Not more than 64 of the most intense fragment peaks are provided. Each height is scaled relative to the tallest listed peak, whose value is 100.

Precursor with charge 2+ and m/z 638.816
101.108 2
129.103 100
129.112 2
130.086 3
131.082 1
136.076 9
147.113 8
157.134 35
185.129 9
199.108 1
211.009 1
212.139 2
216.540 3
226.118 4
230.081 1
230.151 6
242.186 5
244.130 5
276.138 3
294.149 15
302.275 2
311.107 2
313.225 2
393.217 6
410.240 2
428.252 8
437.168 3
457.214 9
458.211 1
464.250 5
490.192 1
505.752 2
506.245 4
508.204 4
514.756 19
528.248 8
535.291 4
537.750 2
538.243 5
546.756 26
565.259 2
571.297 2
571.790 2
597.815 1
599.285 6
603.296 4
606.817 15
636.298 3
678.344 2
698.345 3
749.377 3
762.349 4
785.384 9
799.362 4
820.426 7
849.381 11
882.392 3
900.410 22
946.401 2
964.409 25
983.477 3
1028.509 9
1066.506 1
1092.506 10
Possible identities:
  ALKDSYAAYM[+15.9949]K	almost certain
Calculated mass: 1275.6169 Da
Explained intensity: 90%
Cleavages seen: 10 of 10
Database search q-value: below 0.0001
Taxon: Ectocarpus siliculosus
Precursor neutral mass: 1275.617 Da
Peak assignments: 129.103: y1-H2O; 157.134: a2; 546.756: y9(2+); 964.409: y8; 900.410: y8-CH4SO; 514.756: y9-CH4SO(2+); 606.817: parent-CH4SO(2+); 294.149: y2; 849.381: y7; 1092.506: y9; 136.076: Imm-Y; 457.214: y3; 1028.509: y9-CH4SO; 185.129: b2; 785.384: y7-CH4SO; 428.252: b4; 147.113: y1; 528.248: y4; 820.426: b8; 393.217: y3-CH4SO; 230.151: y2-CH4SO; 599.285: y5; 242.186: int LK; 464.250: y4-CH4SO; 244.130: int KD; 538.243: y9-NH3(2+); 762.349: y6; 535.291: y5-CH4SO; 603.296: y10(2+); 983.477: b9; 130.086: y1-NH3; 749.377: b7; 276.138: y2-H2O; 437.168: int DSYA; 313.225: b3; 678.344: b6; 946.401: y8-H2O; 571.297: y10-CH4SO(2+); 311.107: int YM[+15.9949]; 537.750: y9-H2O(2+); 410.240: b4-H2O; 101.108: Imm-K

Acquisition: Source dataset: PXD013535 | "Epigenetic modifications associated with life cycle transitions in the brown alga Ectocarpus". The sample comes from Ectocarpus siliculosus. Digestion protease: trypsin. Mass spectrometer: Q Exactive HF-X. Fragmentation method: HCD.